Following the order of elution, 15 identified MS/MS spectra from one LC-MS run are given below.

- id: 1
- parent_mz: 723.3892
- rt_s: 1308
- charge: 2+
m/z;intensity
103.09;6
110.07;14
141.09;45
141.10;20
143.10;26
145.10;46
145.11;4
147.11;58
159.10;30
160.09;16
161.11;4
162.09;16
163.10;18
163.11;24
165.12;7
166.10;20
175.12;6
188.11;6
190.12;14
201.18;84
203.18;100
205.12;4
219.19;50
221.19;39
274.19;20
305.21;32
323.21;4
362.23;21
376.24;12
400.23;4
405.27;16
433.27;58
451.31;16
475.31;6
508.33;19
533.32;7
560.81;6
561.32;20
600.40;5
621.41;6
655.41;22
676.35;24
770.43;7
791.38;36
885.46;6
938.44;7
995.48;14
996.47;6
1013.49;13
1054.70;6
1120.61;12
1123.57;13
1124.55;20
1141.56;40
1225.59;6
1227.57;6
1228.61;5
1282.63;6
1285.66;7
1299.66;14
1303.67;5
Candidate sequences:
1. [+304.2054]-QQDDFGK[+304.2054] (90%)
Identified fragments: {"451.31": "y1", "508.33": "y2", "655.41": "y3", "770.43": "y4", "885.46": "y5", "1013.49": "y6", "433.27": "b1", "561.32": "b2", "676.35": "b3", "791.38": "b4", "938.44": "b5", "995.48": "b6", "996.47": "y6-NH3", "405.27": "a1", "533.32": "a2"}

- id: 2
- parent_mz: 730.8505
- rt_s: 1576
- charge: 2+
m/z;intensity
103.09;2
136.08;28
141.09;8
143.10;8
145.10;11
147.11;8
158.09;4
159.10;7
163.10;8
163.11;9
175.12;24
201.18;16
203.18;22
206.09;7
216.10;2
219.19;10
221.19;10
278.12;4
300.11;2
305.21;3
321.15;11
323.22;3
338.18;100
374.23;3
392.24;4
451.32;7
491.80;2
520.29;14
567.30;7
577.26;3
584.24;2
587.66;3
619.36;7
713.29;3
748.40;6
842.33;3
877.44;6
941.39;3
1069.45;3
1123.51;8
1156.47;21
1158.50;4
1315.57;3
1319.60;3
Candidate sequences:
1. [+304.2054]-SQVEEMDYR (99%)
Identified fragments: {"175.12": "y1", "338.18": "y2", "584.24": "y4", "713.29": "y5", "842.33": "y6", "941.39": "y7", "1069.45": "y8", "392.24": "b1", "520.29": "b2", "619.36": "b3", "748.40": "b4", "877.44": "b5", "1123.51": "b7", "158.09": "y1-NH3", "321.15": "y2-NH3", "136.08": "imm. Y", "305.21": "whole tag"}

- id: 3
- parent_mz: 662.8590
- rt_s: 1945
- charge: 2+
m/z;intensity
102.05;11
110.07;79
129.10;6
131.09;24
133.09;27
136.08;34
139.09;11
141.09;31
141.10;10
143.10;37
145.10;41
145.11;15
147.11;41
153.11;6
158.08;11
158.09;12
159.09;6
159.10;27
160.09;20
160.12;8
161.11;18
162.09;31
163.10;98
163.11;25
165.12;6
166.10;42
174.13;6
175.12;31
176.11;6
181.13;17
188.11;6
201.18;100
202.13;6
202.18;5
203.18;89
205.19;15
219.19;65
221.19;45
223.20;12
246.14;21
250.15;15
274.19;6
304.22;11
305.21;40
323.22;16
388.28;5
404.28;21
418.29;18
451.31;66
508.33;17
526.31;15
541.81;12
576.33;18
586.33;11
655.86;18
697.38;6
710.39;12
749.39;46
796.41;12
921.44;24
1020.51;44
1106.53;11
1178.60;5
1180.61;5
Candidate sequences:
1. [+304.2054]-VGDYGPLSGR (90%)
Identified fragments: {"175.12": "y1", "586.33": "y6", "749.39": "y7", "921.44": "y9", "404.28": "b1", "576.33": "b3", "796.41": "b5", "158.09": "y1-NH3", "136.08": "imm. Y"}

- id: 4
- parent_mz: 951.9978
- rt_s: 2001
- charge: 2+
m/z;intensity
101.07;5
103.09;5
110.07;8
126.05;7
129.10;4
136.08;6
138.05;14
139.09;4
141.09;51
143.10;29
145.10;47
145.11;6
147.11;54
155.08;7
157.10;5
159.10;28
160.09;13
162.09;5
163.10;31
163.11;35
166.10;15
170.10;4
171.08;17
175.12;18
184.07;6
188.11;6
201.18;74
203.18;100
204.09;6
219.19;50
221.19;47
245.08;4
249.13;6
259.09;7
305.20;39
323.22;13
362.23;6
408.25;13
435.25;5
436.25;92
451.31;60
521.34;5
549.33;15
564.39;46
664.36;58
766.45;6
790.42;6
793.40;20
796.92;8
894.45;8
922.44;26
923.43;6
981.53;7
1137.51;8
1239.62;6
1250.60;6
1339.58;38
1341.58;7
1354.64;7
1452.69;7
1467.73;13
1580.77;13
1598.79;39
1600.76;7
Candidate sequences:
1. [+304.2054]-MLDEESQSDLK[+304.2054] (99%)
Identified fragments: {"451.31": "y1", "564.39": "y2", "766.45": "y4", "1239.62": "y8", "1354.64": "y9", "1467.73": "y10", "436.25": "b1", "549.33": "b2", "664.36": "b3", "793.40": "b4", "922.44": "b5", "1137.51": "b7", "1339.58": "b9", "408.25": "a1", "521.34": "a2", "101.07": "imm. Q"}

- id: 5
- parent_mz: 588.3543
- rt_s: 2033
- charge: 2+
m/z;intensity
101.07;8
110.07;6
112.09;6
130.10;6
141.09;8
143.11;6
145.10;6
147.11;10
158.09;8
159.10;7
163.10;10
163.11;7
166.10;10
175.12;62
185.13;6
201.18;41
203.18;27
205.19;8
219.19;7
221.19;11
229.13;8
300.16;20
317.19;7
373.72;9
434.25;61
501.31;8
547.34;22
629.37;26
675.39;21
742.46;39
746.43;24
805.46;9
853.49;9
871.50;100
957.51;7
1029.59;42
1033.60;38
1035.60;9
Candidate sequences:
1. [+304.2054]-ELQALAAR (99%)
Identified fragments: {"175.12": "y1", "317.19": "y3", "501.31": "y5", "629.37": "y6", "742.46": "y7", "434.25": "b1", "547.34": "b2", "675.39": "b3", "746.43": "b4", "158.09": "y1-NH3", "229.13": "y2-NH3", "300.16": "y3-NH3", "185.13": "internal-AL", "101.07": "imm. Q", "112.09": "imm. R-NH3"}

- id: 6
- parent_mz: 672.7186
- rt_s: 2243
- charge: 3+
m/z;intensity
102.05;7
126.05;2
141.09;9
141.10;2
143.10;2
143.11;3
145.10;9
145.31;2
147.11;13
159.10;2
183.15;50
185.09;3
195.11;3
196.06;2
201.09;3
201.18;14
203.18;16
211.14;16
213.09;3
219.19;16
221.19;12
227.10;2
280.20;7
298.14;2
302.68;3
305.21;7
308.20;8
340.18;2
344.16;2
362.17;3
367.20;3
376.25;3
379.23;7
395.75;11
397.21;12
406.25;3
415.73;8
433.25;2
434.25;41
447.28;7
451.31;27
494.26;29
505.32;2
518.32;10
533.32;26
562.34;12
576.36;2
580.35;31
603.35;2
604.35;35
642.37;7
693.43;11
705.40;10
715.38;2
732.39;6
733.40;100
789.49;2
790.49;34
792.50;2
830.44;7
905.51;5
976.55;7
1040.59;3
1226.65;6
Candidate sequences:
1. [+304.2054]-EVAEPPIADPIEK[+304.2054] (99%)
Identified fragments: {"451.31": "y1", "580.35": "y2", "693.43": "y3", "790.49": "y4", "395.75": "y4^2+", "905.51": "y5", "976.55": "y6", "642.37": "y9^2+", "434.25": "b1", "533.32": "b2", "604.35": "b3", "733.40": "b4", "830.44": "b5", "1040.59": "b7", "1226.65": "b9", "562.34": "y2-H2O", "715.38": "b4-H2O", "406.25": "a1", "505.32": "a2", "576.36": "a3", "705.40": "a4", "183.15": "internal-PI-CO", "185.09": "internal-DP-CO", "195.11": "internal-PP", "201.09": "internal-AE", "211.14": "internal-PI", "213.09": "internal-DP", "298.14": "internal-AEP", "308.20": "internal-PPI", "340.18": "internal-PIE", "379.23": "internal-PPIA", "494.26": "internal-PPIAD", "102.05": "imm. E"}

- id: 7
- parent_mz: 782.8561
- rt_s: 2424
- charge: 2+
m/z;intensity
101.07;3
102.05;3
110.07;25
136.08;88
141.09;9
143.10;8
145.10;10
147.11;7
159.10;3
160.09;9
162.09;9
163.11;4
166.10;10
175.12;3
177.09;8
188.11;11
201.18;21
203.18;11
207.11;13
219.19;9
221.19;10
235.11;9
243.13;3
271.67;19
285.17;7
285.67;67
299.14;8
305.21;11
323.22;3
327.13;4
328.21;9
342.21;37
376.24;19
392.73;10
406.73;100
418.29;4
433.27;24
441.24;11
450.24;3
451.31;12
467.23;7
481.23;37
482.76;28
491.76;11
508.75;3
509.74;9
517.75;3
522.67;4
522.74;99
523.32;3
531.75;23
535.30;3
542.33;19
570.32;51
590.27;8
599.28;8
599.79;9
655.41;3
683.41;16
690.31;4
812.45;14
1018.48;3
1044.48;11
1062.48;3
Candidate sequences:
1. [+304.2054]-AGHIEC[+45.9877]TYYAS (99%)
Identified fragments: {"177.09": "y2", "376.24": "b1", "433.27": "b2", "570.32": "b3", "683.41": "b4", "812.45": "b5", "406.73": "b5^2+", "481.23": "b6^2+", "1062.48": "b7", "531.75": "b7^2+", "1044.48": "b7-H2O", "522.74": "b7-H2O^2+", "542.33": "a3", "655.41": "a4", "207.11": "internal-YA-CO", "235.11": "internal-YA", "243.13": "internal-IE", "299.14": "internal-YY-CO", "327.13": "internal-YY", "102.05": "imm. E", "110.07": "imm. H", "136.08": "imm. Y", "305.21": "whole tag"}

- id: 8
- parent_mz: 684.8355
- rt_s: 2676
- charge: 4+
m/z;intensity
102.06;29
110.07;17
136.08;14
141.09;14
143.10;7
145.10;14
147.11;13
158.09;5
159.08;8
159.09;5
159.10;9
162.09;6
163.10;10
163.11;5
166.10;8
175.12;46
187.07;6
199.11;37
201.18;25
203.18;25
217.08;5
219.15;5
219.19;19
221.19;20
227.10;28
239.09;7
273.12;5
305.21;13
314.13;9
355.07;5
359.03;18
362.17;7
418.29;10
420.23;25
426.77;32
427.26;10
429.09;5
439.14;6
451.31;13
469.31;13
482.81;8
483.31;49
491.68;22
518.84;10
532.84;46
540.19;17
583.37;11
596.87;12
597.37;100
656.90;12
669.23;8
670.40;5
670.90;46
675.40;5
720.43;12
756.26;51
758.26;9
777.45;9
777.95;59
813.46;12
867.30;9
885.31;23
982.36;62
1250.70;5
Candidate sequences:
1. [+304.2054]-DK[+304.2054]LVEFVDAEPESETC[+45.9877]DR (99%)
Identified fragments: {"175.12": "y1", "439.14": "y3", "540.19": "y4", "669.23": "y5", "756.26": "y6", "885.31": "y7", "982.36": "y8", "491.68": "y8^2+", "420.23": "b1", "426.77": "b2^2+", "483.31": "b3^2+", "532.84": "b4^2+", "597.37": "b5^2+", "670.90": "b6^2+", "720.43": "b7^2+", "777.95": "b8^2+", "813.46": "b9^2+", "158.09": "y1-NH3", "273.12": "y2-NH3", "867.30": "y7-H2O", "159.08": "internal-DA-CO", "187.07": "internal-DA", "199.11": "internal-EP-CO", "217.08": "internal-ES", "227.10": "internal-EP", "314.13": "internal-PES", "362.17": "internal-FVD", "102.06": "imm. E"}

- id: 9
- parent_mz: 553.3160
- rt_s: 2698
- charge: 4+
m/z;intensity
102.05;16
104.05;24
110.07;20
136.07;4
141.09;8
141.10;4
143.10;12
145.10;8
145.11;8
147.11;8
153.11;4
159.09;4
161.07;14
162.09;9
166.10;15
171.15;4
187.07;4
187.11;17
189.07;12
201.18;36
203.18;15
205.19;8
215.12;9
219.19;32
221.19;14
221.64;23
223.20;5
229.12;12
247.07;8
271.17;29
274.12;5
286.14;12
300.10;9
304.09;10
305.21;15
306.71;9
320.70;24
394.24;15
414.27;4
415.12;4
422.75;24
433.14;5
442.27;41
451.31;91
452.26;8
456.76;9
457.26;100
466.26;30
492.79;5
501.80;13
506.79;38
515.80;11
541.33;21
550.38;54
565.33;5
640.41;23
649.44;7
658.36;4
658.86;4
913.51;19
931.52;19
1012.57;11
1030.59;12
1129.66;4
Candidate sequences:
1. [+304.2054]-HVVFGSVVEGMDVVK[+304.2054] (99%)
Identified fragments: {"451.31": "y1", "550.38": "y2", "649.44": "y3", "442.27": "b1", "221.64": "b1^2+", "541.33": "b2", "271.17": "b2^2+", "640.41": "b3", "320.70": "b3^2+", "394.24": "b4^2+", "422.75": "b5^2+", "931.52": "b6", "466.26": "b6^2+", "1030.59": "b7", "515.80": "b7^2+", "1129.66": "b8", "565.33": "b8^2+", "658.36": "b10^2+", "913.51": "b6-H2O", "457.26": "b6-H2O^2+", "1012.57": "b7-H2O", "506.79": "b7-H2O^2+", "414.27": "a1", "161.07": "internal-GM-CO", "187.07": "internal-EG", "187.11": "internal-SV", "189.07": "internal-GM", "229.12": "internal-VE", "247.07": "internal-MD", "286.14": "internal-VEG", "304.09": "internal-GMD", "433.14": "internal-EGMD", "102.05": "imm. E", "104.05": "imm. M", "110.07": "imm. H", "305.21": "whole tag", "658.86": "b10^2+ 13C"}

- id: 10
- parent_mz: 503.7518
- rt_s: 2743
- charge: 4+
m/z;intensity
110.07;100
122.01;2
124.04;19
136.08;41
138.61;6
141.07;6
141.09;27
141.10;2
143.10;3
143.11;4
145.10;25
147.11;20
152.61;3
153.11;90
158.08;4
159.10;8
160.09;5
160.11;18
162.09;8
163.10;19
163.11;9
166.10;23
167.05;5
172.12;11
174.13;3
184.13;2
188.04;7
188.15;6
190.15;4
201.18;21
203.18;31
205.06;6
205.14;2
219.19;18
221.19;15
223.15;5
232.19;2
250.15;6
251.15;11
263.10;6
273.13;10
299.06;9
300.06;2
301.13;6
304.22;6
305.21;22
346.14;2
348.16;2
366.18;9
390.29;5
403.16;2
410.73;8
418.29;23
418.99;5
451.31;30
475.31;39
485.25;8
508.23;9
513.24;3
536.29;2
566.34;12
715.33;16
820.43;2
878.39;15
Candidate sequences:
1. [+304.2054]-LGM[+15.9949]FDLHYC[+45.9877]DK[+304.2054] (99%)
Identified fragments: {"451.31": "y1", "566.34": "y2", "715.33": "y3", "878.39": "y4", "508.23": "y5^2+", "418.29": "b1", "475.31": "b2", "390.29": "a1", "513.24": "internal-FDLH", "110.07": "imm. H", "136.08": "imm. Y", "305.21": "whole tag"}

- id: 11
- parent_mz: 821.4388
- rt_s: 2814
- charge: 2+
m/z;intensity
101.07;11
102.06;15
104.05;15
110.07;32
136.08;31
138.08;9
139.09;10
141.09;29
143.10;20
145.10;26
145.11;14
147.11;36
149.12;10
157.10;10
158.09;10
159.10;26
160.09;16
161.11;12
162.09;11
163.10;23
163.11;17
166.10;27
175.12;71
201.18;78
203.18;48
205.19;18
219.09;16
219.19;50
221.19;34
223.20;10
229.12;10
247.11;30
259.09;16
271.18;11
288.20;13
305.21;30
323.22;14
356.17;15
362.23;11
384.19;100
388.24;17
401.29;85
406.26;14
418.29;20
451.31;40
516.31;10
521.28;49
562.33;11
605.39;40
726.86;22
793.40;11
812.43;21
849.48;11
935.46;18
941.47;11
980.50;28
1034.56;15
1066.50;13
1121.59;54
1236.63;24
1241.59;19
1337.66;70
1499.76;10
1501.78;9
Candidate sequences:
1. [+304.2054]-TDSGQSFVDLLR (99%)
Identified fragments: {"175.12": "y1", "288.20": "y2", "401.29": "y3", "516.31": "y4", "849.48": "y7", "1034.56": "y9", "1121.59": "y10", "1236.63": "y11", "406.26": "b1", "521.28": "b2", "793.40": "b5", "1241.59": "b9", "158.09": "y1-NH3", "271.18": "y2-NH3", "812.43": "precursor-H2O^2+", "101.07": "imm. Q"}

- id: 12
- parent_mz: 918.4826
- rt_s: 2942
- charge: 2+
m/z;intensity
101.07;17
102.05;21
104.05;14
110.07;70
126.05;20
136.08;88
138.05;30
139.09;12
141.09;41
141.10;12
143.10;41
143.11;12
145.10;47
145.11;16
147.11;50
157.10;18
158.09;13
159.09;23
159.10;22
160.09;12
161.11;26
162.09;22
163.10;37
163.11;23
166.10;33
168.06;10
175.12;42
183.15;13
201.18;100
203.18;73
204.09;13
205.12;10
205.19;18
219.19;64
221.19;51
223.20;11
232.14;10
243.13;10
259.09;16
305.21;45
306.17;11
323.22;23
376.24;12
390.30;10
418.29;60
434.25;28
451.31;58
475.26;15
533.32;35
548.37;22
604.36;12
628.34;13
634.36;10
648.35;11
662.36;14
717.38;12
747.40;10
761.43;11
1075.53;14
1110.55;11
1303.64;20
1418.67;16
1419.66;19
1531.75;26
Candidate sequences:
1. [+304.2054]-LDEVTQELEATQR (99%)
Identified fragments: {"175.12": "y1", "475.26": "y4", "717.38": "y6", "1075.53": "y9", "1303.64": "y11", "1418.67": "y12", "418.29": "b1", "533.32": "b2", "662.36": "b3", "761.43": "b4", "158.09": "y1-NH3", "390.30": "a1", "634.36": "a3", "101.07": "imm. Q", "102.05": "imm. E", "1419.66": "y12 13C"}

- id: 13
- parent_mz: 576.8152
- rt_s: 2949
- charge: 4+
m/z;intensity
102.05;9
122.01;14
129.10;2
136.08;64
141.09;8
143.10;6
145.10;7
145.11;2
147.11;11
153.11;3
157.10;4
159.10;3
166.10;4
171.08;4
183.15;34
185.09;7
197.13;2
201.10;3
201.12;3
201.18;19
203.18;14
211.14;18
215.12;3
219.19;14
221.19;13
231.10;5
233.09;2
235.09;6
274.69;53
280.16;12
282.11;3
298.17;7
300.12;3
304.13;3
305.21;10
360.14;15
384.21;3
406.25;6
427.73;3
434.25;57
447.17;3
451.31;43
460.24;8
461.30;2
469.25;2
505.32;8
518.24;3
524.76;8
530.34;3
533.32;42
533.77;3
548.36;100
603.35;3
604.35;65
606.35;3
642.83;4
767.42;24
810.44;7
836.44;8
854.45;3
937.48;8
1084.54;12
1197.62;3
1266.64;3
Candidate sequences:
1. [+304.2054]-EVAYSTEISPIC[+45.9877]LPK[+304.2054] (99%)
Identified fragments: {"451.31": "y1", "548.36": "y2", "274.69": "y2^2+", "810.44": "y4", "434.25": "b1", "533.32": "b2", "604.35": "b3", "767.42": "b4", "854.45": "b5", "1084.54": "b7", "1197.62": "b8", "836.44": "b5-H2O", "937.48": "b6-H2O", "1266.64": "b9-H2O", "406.25": "a1", "505.32": "a2", "157.10": "internal-SP-CO", "183.15": "internal-PI-CO", "185.09": "internal-SP", "201.12": "internal-IS", "211.14": "internal-PI", "280.16": "internal-ISP-H2O", "298.17": "internal-ISP", "360.14": "internal-PIC[+45.9877]", "447.17": "internal-SPIC[+45.9877]", "102.05": "imm. E", "136.08": "imm. Y", "305.21": "whole tag"}

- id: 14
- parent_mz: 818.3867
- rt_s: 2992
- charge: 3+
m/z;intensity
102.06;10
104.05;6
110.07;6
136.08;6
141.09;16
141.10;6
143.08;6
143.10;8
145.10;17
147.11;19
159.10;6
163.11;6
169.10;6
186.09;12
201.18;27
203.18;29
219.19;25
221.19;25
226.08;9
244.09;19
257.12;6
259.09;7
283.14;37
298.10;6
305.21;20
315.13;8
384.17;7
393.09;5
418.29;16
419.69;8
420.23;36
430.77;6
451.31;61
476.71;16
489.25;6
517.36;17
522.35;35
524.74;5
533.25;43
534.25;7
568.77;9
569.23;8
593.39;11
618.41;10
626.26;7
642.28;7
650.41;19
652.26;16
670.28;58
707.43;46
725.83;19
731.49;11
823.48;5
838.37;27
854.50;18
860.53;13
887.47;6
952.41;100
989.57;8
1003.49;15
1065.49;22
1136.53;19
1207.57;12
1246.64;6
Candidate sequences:
1. [+304.2054]-DC[+45.9877]TPANIAANEC[+45.9877]FGGAAK[+304.2054] (99%)
Identified fragments: {"451.31": "y1", "522.35": "y2", "593.39": "y3", "650.41": "y4", "707.43": "y5", "854.50": "y6", "1003.49": "y7", "420.23": "b1", "569.23": "b2", "670.28": "b3", "838.37": "b5", "952.41": "b6", "1065.49": "b7", "1136.53": "b8", "1207.57": "b9", "652.26": "b3-H2O", "141.10": "internal-PA-CO", "143.08": "internal-AA", "169.10": "internal-PA", "186.09": "internal-AN", "226.08": "internal-NE-H2O", "244.09": "internal-NE", "257.12": "internal-AAN", "283.14": "internal-PAN", "315.13": "internal-ANE", "393.09": "internal-NEC[+45.9877]", "102.06": "imm. E"}
Apparently also in the isolation window: [+304.2054]-LVTLEESSTMGISTTM[+15.9949]K[+304.2054] (3+, m/z 818.11): b2 517.36, b3 618.41, b4 731.49, b5 860.53, y5 887.47, b6 989.57

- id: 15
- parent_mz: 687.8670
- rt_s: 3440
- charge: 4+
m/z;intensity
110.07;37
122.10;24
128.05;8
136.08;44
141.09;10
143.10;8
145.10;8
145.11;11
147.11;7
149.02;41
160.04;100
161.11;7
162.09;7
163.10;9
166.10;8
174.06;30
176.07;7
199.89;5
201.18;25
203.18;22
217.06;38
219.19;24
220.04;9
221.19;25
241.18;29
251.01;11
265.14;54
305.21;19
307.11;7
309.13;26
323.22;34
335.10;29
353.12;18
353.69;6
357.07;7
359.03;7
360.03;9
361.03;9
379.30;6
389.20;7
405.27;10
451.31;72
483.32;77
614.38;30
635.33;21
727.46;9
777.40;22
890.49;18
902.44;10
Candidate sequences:
1. [+304.2054]-SENAALVGSAM[+15.9949]HSVEFALYK[+304.2054] (90%)
Identified fragments: {"451.31": "y1", "614.38": "y2", "727.46": "y3", "635.33": "b3", "777.40": "b5", "890.49": "b6", "902.44": "b15^2+", "110.07": "imm. H", "136.08": "imm. Y", "305.21": "whole tag"}

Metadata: The biological material was derived from Trichinella pseudospiralis. Recorded for this sample: material: excretory-secretory products of muscle larvae; time: muscle larva stage; isolates mixed: USA, Australia, Russia (2 channels each). For digestion, trypsin was used. Instrument for these spectra: Q Exactive.